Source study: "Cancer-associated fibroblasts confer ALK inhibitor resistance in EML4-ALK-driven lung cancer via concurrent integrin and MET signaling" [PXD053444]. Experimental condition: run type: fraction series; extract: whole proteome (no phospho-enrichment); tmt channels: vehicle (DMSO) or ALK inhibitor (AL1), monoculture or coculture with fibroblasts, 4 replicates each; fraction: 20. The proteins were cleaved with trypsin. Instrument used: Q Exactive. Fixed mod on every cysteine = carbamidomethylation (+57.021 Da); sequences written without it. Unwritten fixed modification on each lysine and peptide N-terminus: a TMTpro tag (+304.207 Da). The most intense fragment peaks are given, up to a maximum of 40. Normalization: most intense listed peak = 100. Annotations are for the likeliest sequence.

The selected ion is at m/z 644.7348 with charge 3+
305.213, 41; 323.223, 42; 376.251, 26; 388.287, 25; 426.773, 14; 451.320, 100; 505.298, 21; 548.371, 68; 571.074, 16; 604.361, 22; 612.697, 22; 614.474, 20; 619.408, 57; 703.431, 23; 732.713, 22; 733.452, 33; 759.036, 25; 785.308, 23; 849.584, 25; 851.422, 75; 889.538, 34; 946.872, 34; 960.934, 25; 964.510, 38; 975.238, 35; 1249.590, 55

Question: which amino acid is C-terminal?
K = lysine.

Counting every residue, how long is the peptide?
Residues: 12.

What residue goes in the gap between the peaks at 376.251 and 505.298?
The difference is 129.047, which corresponds to glutamate (E), residue mass 129.043.

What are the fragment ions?
451.320 [y1], 619.408 [y3], 733.452 [y4], 376.251 [b1], 505.298 [b2], 604.361 [b3], 703.431 [b4], 305.213 [cleaved tag]

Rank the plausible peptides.
AEVVQVIRNPAK
Probability correct: 99%

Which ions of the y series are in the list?
y1, y3 and y4.

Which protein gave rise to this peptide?
Coiled-coil domain-containing protein 86 (CCDC86, Q9H6F5), residues 316 to 327.

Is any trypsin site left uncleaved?
1; cleavage was missed after R8.